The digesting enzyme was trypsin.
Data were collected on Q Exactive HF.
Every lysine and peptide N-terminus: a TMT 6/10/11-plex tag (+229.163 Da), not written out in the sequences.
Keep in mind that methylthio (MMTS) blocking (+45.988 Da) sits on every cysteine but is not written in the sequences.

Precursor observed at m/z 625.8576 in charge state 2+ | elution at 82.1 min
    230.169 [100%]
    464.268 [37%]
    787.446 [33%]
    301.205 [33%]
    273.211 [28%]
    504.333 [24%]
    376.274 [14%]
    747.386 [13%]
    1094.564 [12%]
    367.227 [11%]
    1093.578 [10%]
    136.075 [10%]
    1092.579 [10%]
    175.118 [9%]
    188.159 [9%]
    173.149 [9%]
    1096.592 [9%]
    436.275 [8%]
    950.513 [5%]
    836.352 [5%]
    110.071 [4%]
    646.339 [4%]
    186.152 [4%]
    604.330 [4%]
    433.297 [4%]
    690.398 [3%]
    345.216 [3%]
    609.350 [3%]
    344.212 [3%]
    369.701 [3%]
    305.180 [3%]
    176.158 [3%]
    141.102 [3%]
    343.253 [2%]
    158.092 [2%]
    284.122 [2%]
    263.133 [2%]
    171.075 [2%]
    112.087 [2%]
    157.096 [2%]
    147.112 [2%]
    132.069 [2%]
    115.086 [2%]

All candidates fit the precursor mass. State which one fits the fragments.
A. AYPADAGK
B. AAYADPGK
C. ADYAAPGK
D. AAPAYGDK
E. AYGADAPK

Candidate A: AYPADAGK.

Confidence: 99%
Ion assignments:
136.075	Imm-Y
230.169	cleaved tag
273.211	a1
284.122	int(PAD)
301.205	b1
376.274	y1
433.297	y2
436.275	a2
464.268	b2
504.333	y3
690.398	y5
747.386	b5
787.446	y6
950.513	y7